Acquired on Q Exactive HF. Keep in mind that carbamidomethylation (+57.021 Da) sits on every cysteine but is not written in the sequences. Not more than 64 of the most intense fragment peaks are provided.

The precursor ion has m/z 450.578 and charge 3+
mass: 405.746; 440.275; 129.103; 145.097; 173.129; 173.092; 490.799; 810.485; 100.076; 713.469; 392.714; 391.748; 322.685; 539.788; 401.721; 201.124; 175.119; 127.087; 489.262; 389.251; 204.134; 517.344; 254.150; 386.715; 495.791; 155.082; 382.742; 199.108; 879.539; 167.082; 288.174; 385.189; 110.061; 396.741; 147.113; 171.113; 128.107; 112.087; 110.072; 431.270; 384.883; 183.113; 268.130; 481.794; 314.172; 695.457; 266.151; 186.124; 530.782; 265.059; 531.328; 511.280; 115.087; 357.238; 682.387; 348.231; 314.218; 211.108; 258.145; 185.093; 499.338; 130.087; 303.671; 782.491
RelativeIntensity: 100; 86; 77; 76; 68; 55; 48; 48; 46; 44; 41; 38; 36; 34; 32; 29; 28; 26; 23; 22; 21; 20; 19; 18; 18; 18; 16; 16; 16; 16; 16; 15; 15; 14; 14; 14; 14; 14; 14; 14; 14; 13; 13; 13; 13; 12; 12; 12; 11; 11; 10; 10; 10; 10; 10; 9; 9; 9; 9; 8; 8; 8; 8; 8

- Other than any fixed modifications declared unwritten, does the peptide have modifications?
  Yes, namely phosphorylation on S6.

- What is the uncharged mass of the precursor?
  The value is 1348.712 Da, the product of (m/z − 1.00728) and 3.

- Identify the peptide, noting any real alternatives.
  ATVTPS[+79.9663]PVKGKGK [99%]

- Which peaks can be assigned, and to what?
  440.28 [y9-98(2+)], 129.10 [y1-18], 145.10 [a2], 173.09 [b2], 490.80 [y10-98(2+)], 713.47 [y7], 391.75 [y8-98(2+)], 539.79 [y10(2+)], 489.26 [y9(2+)], 389.25 [y4], 204.13 [y2], 517.34 [y5], 254.15 [b3-18], 155.08 [b2-18], 879.54 [y9-98], 147.11 [y1], 186.12 [y2-18], 530.78 [y10-18(2+)], 357.24 [y7(2+)], 314.22 [y3-18], 130.09 [y1-17], 782.49 [y8-98]

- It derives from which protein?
  Nuclear ubiquitous casein and cyclin-dependent kinase substrate 1 (NUCKS1, Q9H1E3), residues 176 to 188.